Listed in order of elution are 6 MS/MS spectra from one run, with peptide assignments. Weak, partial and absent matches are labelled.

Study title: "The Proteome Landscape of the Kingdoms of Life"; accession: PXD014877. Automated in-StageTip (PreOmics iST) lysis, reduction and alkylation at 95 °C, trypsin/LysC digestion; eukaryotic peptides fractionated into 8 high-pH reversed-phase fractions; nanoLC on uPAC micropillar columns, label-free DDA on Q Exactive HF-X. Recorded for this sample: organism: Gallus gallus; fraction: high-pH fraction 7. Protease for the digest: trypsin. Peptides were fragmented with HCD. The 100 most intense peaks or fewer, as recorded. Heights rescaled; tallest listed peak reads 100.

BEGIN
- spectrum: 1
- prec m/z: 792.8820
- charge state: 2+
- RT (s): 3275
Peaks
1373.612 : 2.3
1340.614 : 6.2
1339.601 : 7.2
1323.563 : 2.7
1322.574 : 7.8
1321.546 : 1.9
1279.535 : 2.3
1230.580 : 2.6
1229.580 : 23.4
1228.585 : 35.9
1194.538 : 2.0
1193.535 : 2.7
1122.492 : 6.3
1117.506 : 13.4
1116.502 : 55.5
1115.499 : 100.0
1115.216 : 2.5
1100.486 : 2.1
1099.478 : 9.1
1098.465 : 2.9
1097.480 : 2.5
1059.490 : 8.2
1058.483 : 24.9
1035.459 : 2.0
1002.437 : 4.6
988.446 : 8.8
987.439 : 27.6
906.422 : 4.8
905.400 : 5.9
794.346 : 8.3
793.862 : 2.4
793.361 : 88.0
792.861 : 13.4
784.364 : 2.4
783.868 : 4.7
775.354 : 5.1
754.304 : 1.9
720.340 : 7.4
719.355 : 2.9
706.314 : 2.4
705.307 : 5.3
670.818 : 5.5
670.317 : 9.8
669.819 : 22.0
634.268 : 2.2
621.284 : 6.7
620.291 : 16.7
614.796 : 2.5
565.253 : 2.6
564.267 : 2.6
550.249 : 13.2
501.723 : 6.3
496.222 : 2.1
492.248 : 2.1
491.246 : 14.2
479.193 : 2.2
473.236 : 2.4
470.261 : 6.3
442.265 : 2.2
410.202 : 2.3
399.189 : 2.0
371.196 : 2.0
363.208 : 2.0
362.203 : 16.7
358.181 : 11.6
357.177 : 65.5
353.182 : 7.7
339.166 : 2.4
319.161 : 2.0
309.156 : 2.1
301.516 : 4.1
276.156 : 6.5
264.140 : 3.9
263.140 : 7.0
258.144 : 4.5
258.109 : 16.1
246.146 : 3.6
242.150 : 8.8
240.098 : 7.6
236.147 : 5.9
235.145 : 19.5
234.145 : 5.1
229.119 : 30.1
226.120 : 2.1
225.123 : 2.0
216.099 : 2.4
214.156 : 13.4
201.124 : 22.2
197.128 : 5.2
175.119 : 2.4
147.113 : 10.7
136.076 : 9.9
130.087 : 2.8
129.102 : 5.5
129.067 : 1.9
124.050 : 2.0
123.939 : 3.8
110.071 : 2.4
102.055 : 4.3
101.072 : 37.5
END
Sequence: VEQLGAD(-h2o)GNVEESQK, 0.85
Modifications: dehydration on D7
Calculated mass: 1583.7427 Da
Matched intensity: 68%
Cleavages seen: 10 of 14
Fragment annotation: 101.072: imm(Q) | 102.055: imm(E) | 129.067: GA internal | 129.102: y1-H2O | 130.087: y1-NH3 | 147.113: y1 | 201.124: a2 | 214.156: QL-CO internal | 216.099: SQ internal | 229.119: b2 | 240.098: EQ-H2O internal | 242.150: QL internal | 258.109: EQ internal | 258.144: y2-NH3 | 339.166: b3-H2O | 353.182: EQL-H2O internal | 357.177: b3 | 358.181: b3 isotope | 362.203: y3 | 363.208: y3 isotope | 371.196: EQL internal | 442.265: a4 | 470.261: b4 | 473.236: y4-H2O | 491.246: y4 | 492.248: y4 isotope | 614.796: y12^2 | 620.291: y5 | 669.819: y13-H2O^2 | 670.317: y13-H2O^2 isotope | 670.818: y13-H2O^2 2nd isotope | 719.355: y6 | 783.868: prec-H2O^2 | 784.364: prec-H2O^2 isotope | 987.439: y9 | 988.446: y9 isotope | 1058.483: y10 | 1059.490: y10 isotope | 1097.480: y11-H2O | 1098.465: y11-NH3 | 1115.499: y11 | 1116.502: y11 isotope | 1117.506: y11 2nd isotope | 1228.585: y12 | 1229.580: y12 isotope | 1230.580: y12 2nd isotope | 1339.601: y13-NH3 | 1340.614: y13-NH3 isotope

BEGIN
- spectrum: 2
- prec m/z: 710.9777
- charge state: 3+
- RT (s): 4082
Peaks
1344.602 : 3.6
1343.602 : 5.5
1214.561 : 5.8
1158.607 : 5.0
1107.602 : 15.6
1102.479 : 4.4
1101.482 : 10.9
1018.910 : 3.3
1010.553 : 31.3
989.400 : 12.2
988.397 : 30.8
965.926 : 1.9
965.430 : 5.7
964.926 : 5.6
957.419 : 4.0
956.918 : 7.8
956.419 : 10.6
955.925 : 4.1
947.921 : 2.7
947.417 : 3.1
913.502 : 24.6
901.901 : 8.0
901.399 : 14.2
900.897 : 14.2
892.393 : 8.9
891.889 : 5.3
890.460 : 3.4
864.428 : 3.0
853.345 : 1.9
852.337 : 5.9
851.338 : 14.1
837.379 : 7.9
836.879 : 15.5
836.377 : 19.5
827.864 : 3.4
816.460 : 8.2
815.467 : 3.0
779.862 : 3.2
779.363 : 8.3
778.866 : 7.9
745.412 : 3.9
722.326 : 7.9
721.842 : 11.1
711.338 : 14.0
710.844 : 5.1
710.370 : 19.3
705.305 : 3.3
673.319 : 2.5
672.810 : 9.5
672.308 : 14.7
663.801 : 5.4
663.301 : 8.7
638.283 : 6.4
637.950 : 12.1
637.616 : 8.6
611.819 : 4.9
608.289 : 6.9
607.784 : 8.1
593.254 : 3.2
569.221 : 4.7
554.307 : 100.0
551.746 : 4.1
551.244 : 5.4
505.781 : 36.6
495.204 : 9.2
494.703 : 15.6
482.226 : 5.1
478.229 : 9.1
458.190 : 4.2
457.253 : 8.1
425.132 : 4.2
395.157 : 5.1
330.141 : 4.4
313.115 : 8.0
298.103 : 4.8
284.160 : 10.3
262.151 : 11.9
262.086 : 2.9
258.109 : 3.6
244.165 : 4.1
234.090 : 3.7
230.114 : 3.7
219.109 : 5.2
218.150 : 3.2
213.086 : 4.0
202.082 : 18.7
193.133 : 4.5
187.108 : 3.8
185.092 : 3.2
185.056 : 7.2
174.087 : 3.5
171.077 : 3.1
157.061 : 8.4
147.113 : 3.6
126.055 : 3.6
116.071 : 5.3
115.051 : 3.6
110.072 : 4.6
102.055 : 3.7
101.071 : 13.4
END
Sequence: SNQEDNVELIHEEDSESR picked at isotope +1, 0.99
Modifications: none
Calculated mass: 2128.9145 Da
Matched intensity: 50%
Cleavages seen: 13 of 17
Fragment annotation: 101.071: imm(Q) | 102.055: imm(E) | 110.072: imm(H) | 174.087: a2 | 185.056: b2-NH3 | 202.082: b2 | 262.151: y2 | 313.115: b3-NH3 | 330.141: b3 | 458.190: EDNV internal | 478.229: y4 | 494.703: y8^2 | 495.204: y8^2 isotope | 551.244: y9^2 | 551.746: y9^2 isotope | 593.254: y5 | 607.784: y10^2 | 608.289: y10^2 isotope | 663.301: y11-H2O^2 | 663.801: y11-H2O^2 isotope | 672.308: y11^2 | 672.810: y11^2 isotope | 721.842: y12^2 | 778.866: y13^2 | 779.363: y13^2 isotope | 779.862: y13^2 2nd isotope | 827.864: y14-NH3^2 | 836.377: y14^2 | 836.879: y14^2 isotope | 837.379: y14^2 2nd isotope | 851.338: y7 | 852.337: y7 isotope | 853.345: y7 2nd isotope | 891.889: y15-H2O^2 | 892.393: y15-NH3^2 | 900.897: y15^2 | 901.399: y15^2 isotope | 901.901: y15^2 2nd isotope | 955.925: y16-H2O^2 | 956.419: y16-NH3^2 | 956.918: y16-NH3^2 isotope | 957.419: y16-NH3^2 2nd isotope | 964.926: y16^2 | 965.430: y16^2 isotope | 965.926: y16^2 2nd isotope | 988.397: y8 | 989.400: y8 isotope | 1101.482: y9 | 1102.479: y9 isotope | 1214.561: y10 | 1343.602: y11 | 1344.602: y11 isotope

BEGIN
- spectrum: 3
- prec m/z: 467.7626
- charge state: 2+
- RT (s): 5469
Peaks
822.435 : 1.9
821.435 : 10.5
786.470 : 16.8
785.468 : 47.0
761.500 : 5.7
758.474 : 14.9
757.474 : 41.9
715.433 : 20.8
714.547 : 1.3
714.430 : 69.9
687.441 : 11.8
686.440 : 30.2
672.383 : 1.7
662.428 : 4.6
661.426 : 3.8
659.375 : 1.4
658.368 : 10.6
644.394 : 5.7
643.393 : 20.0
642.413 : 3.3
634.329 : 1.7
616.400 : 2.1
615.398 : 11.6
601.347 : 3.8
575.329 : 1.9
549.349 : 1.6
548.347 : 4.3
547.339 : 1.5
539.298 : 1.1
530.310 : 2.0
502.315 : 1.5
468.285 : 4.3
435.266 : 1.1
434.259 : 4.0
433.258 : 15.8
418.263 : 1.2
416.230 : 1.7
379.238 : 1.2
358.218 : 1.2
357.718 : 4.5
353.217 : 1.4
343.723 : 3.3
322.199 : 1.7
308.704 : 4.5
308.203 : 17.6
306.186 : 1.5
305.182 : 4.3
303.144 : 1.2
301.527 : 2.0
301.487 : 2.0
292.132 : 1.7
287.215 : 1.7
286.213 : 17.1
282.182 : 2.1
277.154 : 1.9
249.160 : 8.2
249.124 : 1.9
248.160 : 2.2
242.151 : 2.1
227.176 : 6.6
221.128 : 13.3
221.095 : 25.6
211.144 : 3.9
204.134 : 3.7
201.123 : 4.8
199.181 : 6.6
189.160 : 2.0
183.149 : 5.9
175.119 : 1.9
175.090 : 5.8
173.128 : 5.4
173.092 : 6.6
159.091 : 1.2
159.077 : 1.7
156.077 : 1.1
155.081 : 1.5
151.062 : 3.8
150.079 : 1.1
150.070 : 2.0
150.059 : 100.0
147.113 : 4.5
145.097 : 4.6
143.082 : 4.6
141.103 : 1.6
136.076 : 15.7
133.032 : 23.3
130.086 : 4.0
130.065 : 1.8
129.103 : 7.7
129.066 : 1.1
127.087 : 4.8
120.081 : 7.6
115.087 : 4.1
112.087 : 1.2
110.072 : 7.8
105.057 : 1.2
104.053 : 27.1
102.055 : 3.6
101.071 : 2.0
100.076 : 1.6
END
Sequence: LYRPIAAM, 0.99
Modifications: none
Calculated mass: 933.5106 Da
Matched intensity: 64%
Cleavages seen: 7 of 7
Specificity: one end was not made by the enzyme
Fragment annotation: 104.053: imm(M) | 105.057: imm(M) isotope | 112.087: imm(R-NH3) | 115.087: AA-CO internal | 136.076: imm(Y) | 143.082: AA internal | 150.059: y1 | 151.062: y1 isotope | 183.149: PI-CO internal | 211.144: PI internal | 221.095: y2 | 249.160: a2 | 277.154: b2 | 282.182: PIA internal | 292.132: y3 | 322.199: b5^2 | 353.217: PIAA internal | 357.718: b6^2 | 358.218: b6^2 isotope | 416.230: b3-NH3 | 433.258: b3 | 434.259: b3 isotope | 435.266: b3 2nd isotope | 502.315: a4 | 530.310: b4 | 615.398: a5 | 616.400: a5 isotope | 643.393: b5 | 644.394: b5 isotope | 658.368: y6 | 659.375: y6 isotope | 714.430: b6 | 715.433: b6 isotope | 757.474: a7 | 758.474: a7 isotope | 785.468: b7 | 786.470: b7 isotope | 821.435: y7 | 822.435: y7 isotope

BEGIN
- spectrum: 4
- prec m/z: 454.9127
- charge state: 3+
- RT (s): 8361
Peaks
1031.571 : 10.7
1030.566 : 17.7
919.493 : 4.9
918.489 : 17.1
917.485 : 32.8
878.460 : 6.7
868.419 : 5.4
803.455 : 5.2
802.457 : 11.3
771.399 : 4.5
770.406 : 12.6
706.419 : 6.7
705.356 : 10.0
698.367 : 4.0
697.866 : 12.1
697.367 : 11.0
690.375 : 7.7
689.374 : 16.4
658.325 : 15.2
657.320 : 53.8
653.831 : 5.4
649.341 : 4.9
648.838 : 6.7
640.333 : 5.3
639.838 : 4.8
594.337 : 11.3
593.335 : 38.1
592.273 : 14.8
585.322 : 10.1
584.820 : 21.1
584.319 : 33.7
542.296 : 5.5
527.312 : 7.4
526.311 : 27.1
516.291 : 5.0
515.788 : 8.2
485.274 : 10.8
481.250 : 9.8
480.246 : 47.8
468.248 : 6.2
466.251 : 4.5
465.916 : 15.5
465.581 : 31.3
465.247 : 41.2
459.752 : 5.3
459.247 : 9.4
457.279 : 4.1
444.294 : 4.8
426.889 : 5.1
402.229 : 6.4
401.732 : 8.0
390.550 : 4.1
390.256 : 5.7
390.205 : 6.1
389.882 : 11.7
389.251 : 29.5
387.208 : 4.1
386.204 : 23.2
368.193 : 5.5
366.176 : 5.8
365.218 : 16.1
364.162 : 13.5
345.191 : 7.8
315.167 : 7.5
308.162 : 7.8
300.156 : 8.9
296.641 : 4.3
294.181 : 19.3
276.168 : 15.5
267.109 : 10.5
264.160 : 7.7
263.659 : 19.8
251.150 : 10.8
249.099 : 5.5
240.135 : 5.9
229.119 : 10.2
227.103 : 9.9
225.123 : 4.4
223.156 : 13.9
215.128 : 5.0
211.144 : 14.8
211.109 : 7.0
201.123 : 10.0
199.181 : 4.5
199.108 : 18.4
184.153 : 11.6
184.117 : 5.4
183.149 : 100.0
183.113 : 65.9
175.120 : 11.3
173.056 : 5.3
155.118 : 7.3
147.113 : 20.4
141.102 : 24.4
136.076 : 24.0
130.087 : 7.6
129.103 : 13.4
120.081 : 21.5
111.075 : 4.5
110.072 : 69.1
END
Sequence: K(cam)EAVGDLLDAFK, 0.45; alternatively KE(cam)AVGDLLDAFK, 0.20; alternatively (cam)-KEAVGDLLDAFK, 0.15
Fragment annotation (first sequence): 120.081: imm(F) | 129.103: y1-H2O | 130.087: y1-NH3 | 147.113: y1 | 183.113: y3^2 | 294.181: y2 | 300.156: EAV internal | 315.167: b2 | 365.218: y3 | 368.193: b3-H2O | 386.204: b3 | 387.208: b3 isotope | 457.279: a4 | 468.248: b4-NH3 | 480.246: y4 | 481.250: y4 isotope | 485.274: b4 | 515.788: y10-H2O^2 | 516.291: y10-H2O^2 isotope | 542.296: b5 | 593.335: y5 | 594.337: y5 isotope | 657.320: b6 | 658.325: b6 isotope | 706.419: y6 | 770.406: b7 | 878.460: y8 | 1030.566: y10-H2O | 1031.571: y10-H2O isotope

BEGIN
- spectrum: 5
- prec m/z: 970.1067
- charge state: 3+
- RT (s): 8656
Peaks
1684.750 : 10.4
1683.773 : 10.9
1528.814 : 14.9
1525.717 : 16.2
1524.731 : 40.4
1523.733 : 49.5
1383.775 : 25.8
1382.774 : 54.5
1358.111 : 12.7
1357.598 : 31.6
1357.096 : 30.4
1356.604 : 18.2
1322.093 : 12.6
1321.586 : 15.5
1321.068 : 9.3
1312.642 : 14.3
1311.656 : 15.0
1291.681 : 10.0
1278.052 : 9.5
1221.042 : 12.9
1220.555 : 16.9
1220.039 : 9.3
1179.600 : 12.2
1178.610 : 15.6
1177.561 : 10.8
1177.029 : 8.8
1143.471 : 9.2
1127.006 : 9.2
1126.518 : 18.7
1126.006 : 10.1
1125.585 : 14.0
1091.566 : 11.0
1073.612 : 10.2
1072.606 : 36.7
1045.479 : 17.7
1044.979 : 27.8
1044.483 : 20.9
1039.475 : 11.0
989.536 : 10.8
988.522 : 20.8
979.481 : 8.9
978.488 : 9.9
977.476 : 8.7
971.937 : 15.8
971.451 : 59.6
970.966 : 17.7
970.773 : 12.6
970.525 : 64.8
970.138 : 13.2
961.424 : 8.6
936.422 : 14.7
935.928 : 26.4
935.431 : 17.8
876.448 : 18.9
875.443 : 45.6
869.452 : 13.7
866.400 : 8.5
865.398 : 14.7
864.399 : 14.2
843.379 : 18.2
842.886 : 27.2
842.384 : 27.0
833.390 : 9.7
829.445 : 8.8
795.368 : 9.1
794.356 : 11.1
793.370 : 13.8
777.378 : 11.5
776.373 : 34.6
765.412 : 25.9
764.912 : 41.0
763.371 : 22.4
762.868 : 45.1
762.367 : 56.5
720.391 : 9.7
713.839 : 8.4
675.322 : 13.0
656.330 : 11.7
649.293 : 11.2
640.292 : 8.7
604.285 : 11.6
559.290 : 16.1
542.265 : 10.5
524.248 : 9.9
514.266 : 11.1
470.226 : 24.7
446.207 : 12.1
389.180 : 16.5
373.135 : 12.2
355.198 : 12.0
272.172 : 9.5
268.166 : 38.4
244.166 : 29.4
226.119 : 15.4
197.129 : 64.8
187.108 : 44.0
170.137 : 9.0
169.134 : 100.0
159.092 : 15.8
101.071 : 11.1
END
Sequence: PVASDSTYFAWC(cam)PDGEHIVTATC(cam)APR, 0.99
Modifications: carbamidomethylation on C12 and carbamidomethylation on C23
Calculated mass: 2907.2956 Da
Matched intensity: 52%
Cleavages seen: 18 of 25
Fragment annotation: 159.092: imm(W) | 169.134: a2 | 170.137: a2 isotope | 197.129: b2 | 268.166: b3 | 272.172: y2 | 355.198: b4 | 470.226: b5 | 604.285: y5 | 640.292: b7-H2O | 649.293: PDGEHI internal | 656.330: y12^2 | 675.322: y6 | 713.839: y13^2 | 762.367: y14^2 | 762.868: y14^2 isotope | 763.371: y14^2 2nd isotope | 776.373: y7 | 777.378: y7 isotope | 833.390: y15-H2O^2 | 842.384: y15^2 | 842.886: y15^2 isotope | 875.443: y8 | 876.448: y8 isotope | 935.431: y16^2 | 935.928: y16^2 isotope | 936.422: y16^2 2nd isotope | 988.522: y9 | 1039.475: b10 | 1044.483: y18^2 | 1044.979: y18^2 isotope | 1045.479: y18^2 2nd isotope | 1125.585: y10 | 1126.006: y19^2 | 1220.039: y21^2 | 1311.656: y12 | 1321.068: y23^2 | 1356.604: y24^2 | 1357.096: y24^2 isotope | 1357.598: y24^2 2nd isotope | 1358.111: y24^2 3rd isotope | 1523.733: y14 | 1524.731: y14 isotope | 1683.773: y15

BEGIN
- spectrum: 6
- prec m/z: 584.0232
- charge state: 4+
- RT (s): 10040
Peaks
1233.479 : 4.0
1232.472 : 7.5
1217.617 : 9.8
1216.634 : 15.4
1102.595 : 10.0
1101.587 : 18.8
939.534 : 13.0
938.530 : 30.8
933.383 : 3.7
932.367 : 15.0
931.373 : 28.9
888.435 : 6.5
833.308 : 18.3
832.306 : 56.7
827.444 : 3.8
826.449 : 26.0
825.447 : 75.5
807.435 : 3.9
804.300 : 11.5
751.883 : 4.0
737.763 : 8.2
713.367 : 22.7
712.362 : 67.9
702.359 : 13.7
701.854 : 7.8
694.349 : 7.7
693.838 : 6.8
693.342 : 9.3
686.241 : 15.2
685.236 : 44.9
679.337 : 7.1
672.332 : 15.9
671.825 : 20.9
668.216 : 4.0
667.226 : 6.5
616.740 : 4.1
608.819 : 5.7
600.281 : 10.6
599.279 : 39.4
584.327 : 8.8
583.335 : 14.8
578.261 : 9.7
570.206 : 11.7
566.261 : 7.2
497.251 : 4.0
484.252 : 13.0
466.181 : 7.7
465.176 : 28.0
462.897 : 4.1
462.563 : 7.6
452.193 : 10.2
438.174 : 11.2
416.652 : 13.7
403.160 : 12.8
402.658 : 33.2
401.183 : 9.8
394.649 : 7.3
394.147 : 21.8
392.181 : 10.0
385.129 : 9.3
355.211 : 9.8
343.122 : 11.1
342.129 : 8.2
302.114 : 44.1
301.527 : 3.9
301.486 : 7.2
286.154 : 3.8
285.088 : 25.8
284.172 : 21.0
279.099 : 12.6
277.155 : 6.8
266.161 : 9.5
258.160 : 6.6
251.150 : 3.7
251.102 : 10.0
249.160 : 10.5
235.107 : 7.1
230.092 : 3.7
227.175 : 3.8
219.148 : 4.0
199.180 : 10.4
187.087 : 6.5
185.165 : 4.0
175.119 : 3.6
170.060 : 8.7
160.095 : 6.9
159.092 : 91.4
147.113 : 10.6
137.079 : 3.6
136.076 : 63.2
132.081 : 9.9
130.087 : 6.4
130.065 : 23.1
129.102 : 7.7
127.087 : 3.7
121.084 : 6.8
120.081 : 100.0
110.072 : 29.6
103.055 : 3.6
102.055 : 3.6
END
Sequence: SC(cam)HGQDFVWDYIILDEAHK, 0.99
Modifications: carbamidomethylation on C2
Calculated mass: 2332.0583 Da
Matched intensity: 74%
Cleavages seen: 15 of 18
Specificity: one end was not made by the enzyme
Fragment annotation: 102.055: imm(E) | 110.072: imm(H) | 120.081: imm(F) | 121.084: imm(F) isotope | 129.102: y1-H2O | 130.087: y1-NH3 | 136.076: imm(Y) | 137.079: imm(Y) isotope | 147.113: y1 | 159.092: imm(W) | 160.095: imm(W) isotope | 199.180: II-CO internal | 227.175: II internal | 249.160: YI-CO internal | 251.102: DY-CO internal | 258.160: VW-CO internal | 266.161: y2-H2O | 277.155: YI internal | 279.099: DY internal | 284.172: y2 | 286.154: VW internal | 302.114: WD internal | 343.122: b6^2 | 355.211: y3 | 385.129: b3 | 392.181: DYI internal | 401.183: VWD internal | 416.652: b7^2 | 438.174: HGQD internal | 465.176: WDY internal | 466.181: WDY internal isotope | 484.252: y4 | 570.206: b5 | 578.261: WDYI internal | 599.279: y5 | 600.281: y5 isotope | 608.819: y10^2 | 616.740: b10^2 | 667.226: b6-H2O | 668.216: b6-NH3 | 685.236: b6 | 686.241: b6 isotope | 693.342: y11-NH3^2 | 693.838: y11-NH3^2 isotope | 701.854: y11^2 | 712.362: y6 | 713.367: y6 isotope | 807.435: y7-H2O | 825.447: y7 | 826.449: y7 isotope | 832.306: b7 | 833.308: b7 isotope | 931.373: b8 | 938.530: y8 | 939.534: y8 isotope | 1101.587: y9 | 1102.595: y9 isotope | 1232.472: b10 | 1233.479: b10 isotope